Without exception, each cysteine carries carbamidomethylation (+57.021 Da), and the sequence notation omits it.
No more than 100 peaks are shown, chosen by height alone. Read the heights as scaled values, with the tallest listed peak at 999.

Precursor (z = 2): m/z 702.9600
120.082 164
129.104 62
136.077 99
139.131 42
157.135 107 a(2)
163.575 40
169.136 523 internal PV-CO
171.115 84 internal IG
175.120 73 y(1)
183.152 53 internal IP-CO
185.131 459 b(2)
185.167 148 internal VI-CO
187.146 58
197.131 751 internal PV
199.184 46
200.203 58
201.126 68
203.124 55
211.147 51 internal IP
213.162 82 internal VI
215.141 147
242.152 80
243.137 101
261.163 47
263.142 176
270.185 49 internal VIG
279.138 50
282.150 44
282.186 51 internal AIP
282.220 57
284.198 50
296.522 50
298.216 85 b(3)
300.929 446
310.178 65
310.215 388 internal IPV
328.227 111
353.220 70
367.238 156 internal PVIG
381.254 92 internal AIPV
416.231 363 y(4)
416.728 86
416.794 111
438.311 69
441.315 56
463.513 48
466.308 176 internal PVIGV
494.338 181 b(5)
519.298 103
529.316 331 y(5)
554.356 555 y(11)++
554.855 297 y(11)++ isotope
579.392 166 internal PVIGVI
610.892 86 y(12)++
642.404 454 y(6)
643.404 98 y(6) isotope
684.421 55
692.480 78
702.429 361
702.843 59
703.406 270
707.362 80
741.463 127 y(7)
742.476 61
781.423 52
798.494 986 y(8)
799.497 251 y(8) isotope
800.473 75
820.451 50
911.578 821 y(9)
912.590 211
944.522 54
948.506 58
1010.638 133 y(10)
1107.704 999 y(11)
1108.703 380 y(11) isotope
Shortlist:
  LAIPVIGVILPGSR - 99%
Modified residues: none
Formula: C66H117N17O16
Error: +13.5 ppm
Matched intensity: 70%
Bond coverage: 10 of 13
Observed mass: 1403.905 Da

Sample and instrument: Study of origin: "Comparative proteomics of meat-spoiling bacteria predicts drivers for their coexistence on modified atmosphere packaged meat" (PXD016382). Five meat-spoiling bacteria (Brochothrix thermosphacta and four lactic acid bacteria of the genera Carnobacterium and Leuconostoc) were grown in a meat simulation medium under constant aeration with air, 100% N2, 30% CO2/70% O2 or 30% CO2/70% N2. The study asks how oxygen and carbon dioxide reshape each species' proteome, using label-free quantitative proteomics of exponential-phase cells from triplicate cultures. Recorded for this sample: material: bacterial cells; medium: meat simulation medium; time: exponential growth phase. For digestion, trypsin was used. Fragmentation was carried out by HCD, with Q Exactive HF-X as the instrument.